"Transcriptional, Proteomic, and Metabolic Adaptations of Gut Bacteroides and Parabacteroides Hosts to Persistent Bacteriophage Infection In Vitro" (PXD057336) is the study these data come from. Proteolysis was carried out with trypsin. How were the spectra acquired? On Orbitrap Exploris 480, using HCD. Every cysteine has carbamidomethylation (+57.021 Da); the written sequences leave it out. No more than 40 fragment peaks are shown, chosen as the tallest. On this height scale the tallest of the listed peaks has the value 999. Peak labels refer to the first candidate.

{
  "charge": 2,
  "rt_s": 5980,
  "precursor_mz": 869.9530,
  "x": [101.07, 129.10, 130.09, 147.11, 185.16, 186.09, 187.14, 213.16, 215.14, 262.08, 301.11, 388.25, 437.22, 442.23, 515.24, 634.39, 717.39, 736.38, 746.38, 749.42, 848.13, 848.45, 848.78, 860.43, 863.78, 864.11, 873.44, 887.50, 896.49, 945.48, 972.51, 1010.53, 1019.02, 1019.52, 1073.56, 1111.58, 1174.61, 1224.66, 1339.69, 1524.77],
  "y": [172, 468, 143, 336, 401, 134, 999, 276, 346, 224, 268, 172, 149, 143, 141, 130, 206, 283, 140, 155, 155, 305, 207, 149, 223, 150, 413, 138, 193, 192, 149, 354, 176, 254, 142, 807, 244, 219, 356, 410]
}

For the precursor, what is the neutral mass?
Multiplying (m/z − 1.00728) by 2 gives a neutral mass of 1737.891 Da.

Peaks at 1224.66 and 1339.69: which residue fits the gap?
The gap comes to 115.03. The residue that fits is aspartate (D), residue mass 115.03.

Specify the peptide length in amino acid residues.
Peptide length = 15 residues.

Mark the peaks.
y1 +K 147.11, y3 +QL 388.25, y5 +FV 634.39, y6 +D 749.42, y7 +F 896.49, y8 +N 1010.53, y9 +T 1111.58, y10 +I 1224.66, y11 +D 1339.69, y13 +GQ 1524.77, b2 +TI 215.14, b5 +GQD 515.24, y1-H2O 129.10, y1-NH3 130.09, a2 187.14, int(GQ) 186.09, int(GQD) 301.11, Imm-Q 101.07

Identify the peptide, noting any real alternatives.
1. TIGQDITNFDFVQLK: confident
Apparently also in the isolation window: VLNDKFGILDGLM(ox)TTVHSTTATQK (3+), giving b2 213.16, b4 442.23, b6 717.39, y7 736.38, y8 873.44, b8 887.50, y9 972.51, y10 1073.56, y11 1174.61